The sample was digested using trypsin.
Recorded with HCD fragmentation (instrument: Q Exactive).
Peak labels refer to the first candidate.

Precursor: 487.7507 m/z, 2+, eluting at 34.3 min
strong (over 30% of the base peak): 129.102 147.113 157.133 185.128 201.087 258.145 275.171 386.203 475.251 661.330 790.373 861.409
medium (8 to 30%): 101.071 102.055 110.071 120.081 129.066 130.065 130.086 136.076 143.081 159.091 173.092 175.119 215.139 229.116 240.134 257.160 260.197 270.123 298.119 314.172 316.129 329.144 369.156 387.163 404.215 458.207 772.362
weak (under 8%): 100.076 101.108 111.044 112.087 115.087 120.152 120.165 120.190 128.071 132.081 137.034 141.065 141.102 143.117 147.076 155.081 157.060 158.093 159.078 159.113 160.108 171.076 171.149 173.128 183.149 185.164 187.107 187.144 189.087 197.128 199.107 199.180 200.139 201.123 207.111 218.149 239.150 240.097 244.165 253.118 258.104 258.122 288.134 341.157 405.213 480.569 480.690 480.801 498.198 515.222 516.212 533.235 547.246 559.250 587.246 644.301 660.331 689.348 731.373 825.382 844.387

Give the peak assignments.
- y1 +K, 147.113
- y2 +Q, 275.171
- y3 +E, 404.215
- y4 +A, 475.251
- y5 +W, 661.330
- y6 +E, 790.373
- y7 +A, 861.409
- b2 +IA, 185.128
- b3 +E, 314.172
- y1-H2O, 129.102
- y1-NH3, 130.086
- y2-H2O, 257.160
- y2-NH3, 258.145
- y3-H2O, 386.203
- y5-NH3, 644.301
- y6-H2O, 772.362
- y7-NH3, 844.387
- a2, 157.133
- int. AE-CO, 173.092
- int. AE, 201.087
- int. WA, 258.122
- int. EW-CO, 288.134
- int. EW-H2O, 298.119
- int. EW, 316.129
- int. AEQ, 329.144
- int. AEW-H2O, 369.156
- int. AEW, 387.163
- int. WAEQ, 515.222
- int. EWAE, 516.212
- imm. Q, 101.071
- imm. K, 101.108
- imm. E, 102.055
- imm. W, 159.091

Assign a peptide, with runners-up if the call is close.
IAEWAEQK [99%]